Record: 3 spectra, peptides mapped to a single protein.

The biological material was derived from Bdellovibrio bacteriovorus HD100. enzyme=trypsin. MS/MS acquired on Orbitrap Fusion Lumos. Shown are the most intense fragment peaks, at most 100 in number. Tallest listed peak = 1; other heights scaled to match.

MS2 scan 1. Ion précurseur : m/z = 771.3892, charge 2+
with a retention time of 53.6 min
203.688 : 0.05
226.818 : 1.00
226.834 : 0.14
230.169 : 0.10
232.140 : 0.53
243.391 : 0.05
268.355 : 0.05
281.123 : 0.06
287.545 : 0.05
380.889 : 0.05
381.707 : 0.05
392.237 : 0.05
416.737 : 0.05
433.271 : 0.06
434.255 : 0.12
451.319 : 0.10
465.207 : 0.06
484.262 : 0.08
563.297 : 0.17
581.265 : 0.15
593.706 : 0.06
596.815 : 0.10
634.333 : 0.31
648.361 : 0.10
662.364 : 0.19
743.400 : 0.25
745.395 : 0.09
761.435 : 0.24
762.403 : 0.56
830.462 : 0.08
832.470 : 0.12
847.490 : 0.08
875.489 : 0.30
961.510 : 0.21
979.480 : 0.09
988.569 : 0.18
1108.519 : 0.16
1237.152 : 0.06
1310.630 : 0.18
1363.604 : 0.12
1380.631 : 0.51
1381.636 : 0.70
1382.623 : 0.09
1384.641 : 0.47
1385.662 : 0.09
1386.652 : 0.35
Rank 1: (tmtpro)-EEVVAEYADGR
Chance of being right: 99%
Fragment ions: 232.140 is y2; 434.255 is b1; 563.297 is b2; 581.265 is y5; 662.364 is b3; 761.435 is b4; 832.470 is b5; 961.510 is b6; 979.480 is y9; 1108.519 is y10; 1310.630 is b9

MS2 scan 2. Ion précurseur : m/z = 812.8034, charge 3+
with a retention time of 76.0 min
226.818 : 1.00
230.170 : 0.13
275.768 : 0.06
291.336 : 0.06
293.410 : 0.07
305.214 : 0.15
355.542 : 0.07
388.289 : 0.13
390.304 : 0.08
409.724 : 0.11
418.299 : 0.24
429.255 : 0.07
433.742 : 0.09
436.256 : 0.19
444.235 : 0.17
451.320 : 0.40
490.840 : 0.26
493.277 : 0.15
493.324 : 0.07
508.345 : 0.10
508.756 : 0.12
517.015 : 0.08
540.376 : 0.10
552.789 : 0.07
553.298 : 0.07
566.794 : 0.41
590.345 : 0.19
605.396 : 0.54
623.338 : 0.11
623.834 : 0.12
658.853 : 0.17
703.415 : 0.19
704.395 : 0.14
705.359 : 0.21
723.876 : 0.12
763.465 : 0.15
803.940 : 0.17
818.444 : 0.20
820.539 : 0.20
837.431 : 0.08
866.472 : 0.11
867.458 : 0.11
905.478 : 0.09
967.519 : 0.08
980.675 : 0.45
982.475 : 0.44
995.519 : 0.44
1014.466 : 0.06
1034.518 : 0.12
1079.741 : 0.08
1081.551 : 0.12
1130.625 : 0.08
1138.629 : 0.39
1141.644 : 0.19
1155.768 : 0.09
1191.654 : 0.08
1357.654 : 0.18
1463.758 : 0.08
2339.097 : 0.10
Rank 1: (tmtpro)-LGDNYDVFEVPK(tmtpro)K(tmtpro)
Chance of being right: 99%
Fragment ions: 305.214 is cleaved tag; 390.304 is a1; 418.299 is b1; 451.320 is y1; 490.840 is y3++; 540.376 is y4++; 590.345 is b3; 704.395 is b4; 867.458 is b5; 980.675 is y3; 982.475 is b6; 1079.741 is y4; 1081.551 is b7; 1357.654 is b9

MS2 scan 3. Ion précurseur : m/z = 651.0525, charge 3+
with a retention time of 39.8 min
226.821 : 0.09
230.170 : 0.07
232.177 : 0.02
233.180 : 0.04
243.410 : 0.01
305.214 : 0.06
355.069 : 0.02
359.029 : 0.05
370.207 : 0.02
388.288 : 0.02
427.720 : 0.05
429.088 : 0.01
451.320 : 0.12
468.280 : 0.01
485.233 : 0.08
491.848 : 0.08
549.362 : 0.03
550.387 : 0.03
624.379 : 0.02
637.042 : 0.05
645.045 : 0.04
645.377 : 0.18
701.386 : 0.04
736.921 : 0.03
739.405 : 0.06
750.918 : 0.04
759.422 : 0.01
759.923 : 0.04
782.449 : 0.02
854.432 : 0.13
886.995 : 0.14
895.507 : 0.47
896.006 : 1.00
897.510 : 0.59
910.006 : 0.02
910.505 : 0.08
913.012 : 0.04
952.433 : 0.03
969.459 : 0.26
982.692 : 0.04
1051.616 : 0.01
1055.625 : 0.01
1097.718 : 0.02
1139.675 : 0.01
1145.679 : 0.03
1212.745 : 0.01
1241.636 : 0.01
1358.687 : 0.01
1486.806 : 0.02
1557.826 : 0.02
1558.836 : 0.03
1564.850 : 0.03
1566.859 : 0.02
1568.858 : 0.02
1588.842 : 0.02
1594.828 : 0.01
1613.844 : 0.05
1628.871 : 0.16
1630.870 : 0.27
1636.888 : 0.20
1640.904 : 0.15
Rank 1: (tmtpro)-YRDDDK(tmtpro)VK(tmtpro)
Chance of being right: 99%
Fragment ions: 305.214 is cleaved tag; 370.207 is b3++; 427.720 is b4++; 451.320 is y1; 468.280 is b1; 485.233 is b5++; 491.848 is y3++; 549.362 is y4++; 550.387 is y2; 624.379 is b2; 645.045 is prec-H2O+++; 645.377 is prec-NH3+++; 701.386 is b6++; 739.405 is b3; 750.918 is b7++; 854.432 is b4; 952.433 is b5-NH3; 969.459 is b5; 982.692 is y3; 1097.718 is y4; 1212.745 is y5

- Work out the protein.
  Signal peptide peptidase (sppA, Q6MP04).

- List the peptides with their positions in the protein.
  YRDDDKVK (65-72), EEVVAEYADGR (208-218), LGDNYDVFEVPKK (250-262).

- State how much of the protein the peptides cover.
  covered=32; length=322 residues; coverage=10%